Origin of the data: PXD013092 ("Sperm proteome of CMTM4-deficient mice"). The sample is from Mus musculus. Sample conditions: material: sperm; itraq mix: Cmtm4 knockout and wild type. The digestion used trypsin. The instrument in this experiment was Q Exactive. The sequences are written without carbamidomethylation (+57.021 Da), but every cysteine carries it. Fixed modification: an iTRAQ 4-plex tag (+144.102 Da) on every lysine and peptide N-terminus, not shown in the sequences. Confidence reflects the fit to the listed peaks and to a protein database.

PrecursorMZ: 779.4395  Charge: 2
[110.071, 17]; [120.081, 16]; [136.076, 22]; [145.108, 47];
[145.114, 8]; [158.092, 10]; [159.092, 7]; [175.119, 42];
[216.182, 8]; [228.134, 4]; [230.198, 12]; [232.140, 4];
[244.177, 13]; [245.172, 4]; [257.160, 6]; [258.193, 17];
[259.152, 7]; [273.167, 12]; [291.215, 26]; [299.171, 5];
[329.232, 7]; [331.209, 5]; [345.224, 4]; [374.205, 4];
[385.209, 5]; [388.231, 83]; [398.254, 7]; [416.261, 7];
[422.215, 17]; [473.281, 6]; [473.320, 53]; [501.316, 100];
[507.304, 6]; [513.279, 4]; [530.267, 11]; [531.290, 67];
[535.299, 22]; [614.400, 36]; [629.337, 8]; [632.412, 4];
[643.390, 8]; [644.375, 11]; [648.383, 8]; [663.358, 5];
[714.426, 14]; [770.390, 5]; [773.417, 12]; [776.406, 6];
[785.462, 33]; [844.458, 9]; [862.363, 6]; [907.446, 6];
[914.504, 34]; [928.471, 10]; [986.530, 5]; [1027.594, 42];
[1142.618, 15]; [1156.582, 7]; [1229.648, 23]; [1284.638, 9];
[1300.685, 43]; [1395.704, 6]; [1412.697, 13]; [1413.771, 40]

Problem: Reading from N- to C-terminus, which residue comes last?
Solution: Arginine, written R.

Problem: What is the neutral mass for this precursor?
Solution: Multiplying (m/z − 1.00728) by 2 gives a neutral mass of 1556.864 Da.

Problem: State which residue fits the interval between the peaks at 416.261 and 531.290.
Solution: Measured gap 115.029 versus residue mass 115.027: a match to aspartate (D).

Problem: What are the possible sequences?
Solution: LASDIEAAAVQAVR
ID confidence: very high

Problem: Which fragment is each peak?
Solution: 145.108 [whole tag], 158.092 [y1-NH3], 175.119 [y1], 230.198 [a1], 257.160 [y2-NH3], 258.193 [b1], 299.171 [int. AVQ], 329.232 [b2], 345.224 [y3], 385.209 [int. IEAA], 398.254 [b3-H2O], 416.261 [b3], 473.281 [y4], 513.279 [b4-H2O], 531.290 [b4], 643.390 [y6], 644.375 [b5], 714.426 [y7], 773.417 [b6], 785.462 [y8], 844.458 [b7], 914.504 [y9], 986.530 [b9], 1027.594 [y10], 1142.618 [y11], 1229.648 [y12], 1300.685 [y13]

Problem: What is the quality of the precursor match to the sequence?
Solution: Calculated m/z 779.4395 implies an error of 0.0 ppm.